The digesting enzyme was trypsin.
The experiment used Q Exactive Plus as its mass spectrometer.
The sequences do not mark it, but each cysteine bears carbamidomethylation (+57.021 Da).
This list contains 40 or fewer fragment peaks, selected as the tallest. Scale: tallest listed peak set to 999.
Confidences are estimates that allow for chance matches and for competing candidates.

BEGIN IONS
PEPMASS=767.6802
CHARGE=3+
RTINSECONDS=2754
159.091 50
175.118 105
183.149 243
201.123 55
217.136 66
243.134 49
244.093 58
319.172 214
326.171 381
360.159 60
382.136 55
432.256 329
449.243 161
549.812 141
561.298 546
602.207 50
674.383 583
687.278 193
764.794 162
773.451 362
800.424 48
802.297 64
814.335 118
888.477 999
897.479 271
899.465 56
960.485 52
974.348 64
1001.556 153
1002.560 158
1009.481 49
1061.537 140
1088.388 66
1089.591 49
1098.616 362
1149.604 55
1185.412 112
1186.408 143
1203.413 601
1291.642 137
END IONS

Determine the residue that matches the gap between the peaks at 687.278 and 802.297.
Taking the difference yields 115.019, in agreement with asparagine (N) with deamidation, residue mass 115.027.

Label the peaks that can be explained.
[(888.48, "y8"), (1203.41, "b11"), (674.38, "y6"), (561.30, "y5"), (326.17, "int(DPI)"), (1098.62, "y10"), (773.45, "y7"), (432.26, "y4"), (319.17, "y3"), (687.28, "b6"), (764.79, "b14^2"), (1002.56, "y9+i"), (1001.56, "y9"), (1186.41, "b11-17"), (549.81, "y10^2"), (814.34, "b15^2"), (1185.41, "b11-18"), (175.12, "y1"), (1088.39, "b10"), (974.35, "b9"), (802.30, "b7"), (382.14, "b3"), (602.21, "b11^2"), (243.13, "int(LE)")]

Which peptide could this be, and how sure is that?
DEHTGFN[Deamidated]GDNDPIDVLEIGSR, probability 98%

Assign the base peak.
The signal at m/z 888.477 is annotated y8: the last 8 residues (DVLEIGSR), charge 1+.